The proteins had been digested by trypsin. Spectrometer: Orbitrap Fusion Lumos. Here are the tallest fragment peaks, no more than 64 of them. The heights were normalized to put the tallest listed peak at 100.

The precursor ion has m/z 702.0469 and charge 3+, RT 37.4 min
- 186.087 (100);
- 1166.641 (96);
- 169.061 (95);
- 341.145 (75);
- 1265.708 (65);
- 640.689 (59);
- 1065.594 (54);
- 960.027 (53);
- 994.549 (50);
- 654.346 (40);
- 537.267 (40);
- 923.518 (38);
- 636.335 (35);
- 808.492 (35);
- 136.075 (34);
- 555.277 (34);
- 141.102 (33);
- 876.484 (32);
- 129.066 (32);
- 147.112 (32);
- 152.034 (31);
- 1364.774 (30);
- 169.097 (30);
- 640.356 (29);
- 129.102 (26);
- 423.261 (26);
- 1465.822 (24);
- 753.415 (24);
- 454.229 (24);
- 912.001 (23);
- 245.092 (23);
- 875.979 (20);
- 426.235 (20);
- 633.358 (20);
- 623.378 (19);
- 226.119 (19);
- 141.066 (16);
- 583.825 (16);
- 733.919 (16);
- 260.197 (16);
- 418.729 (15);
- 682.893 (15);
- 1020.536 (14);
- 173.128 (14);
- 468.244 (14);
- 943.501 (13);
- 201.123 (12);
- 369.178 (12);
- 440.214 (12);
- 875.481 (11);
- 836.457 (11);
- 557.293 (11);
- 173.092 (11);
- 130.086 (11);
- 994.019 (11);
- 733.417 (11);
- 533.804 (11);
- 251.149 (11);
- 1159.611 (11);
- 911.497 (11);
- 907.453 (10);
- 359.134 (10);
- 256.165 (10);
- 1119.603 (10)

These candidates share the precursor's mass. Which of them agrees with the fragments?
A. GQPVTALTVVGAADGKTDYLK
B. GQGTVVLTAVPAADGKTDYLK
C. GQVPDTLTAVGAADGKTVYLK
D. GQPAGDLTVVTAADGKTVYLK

Option D: GQPAGDLTVVTAADGKTVYLK. Matched ions (b and y): 8 for A, 7 for B, 10 for C and 20 for D.

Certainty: 0.99
Fragment matches:
186.09: b2+
1166.64: y11+
169.06: b2-NH3+
341.15: int(PAGD)
1265.71: y12+
640.69: y19+++ iso1
1065.59: y10+
960.03: y19++
994.55: y9+
923.52: y8+
808.49: y7+
136.08: imm(Y)
555.28: int(PAGDLT)
141.10: int(PA-CO)
876.48: y17++ iso1
129.07: int(AG)
147.11: y1+
1364.77: y13+
169.10: int(PA)
640.36: y19+++
129.10: y1-H2O+
423.26: y3+
1465.82: y14+
454.23: int(PAGDL)
875.98: y17++
633.36: y12++
623.38: y5+
226.12: int(QP)
583.83: y11++
733.92: y14++ iso1
260.20: y2+
682.89: y13++
173.13: int(TV-CO)
201.12: int(TV)
173.09: int(TA)
130.09: y1-NH3+
733.42: y14++
911.50: y18++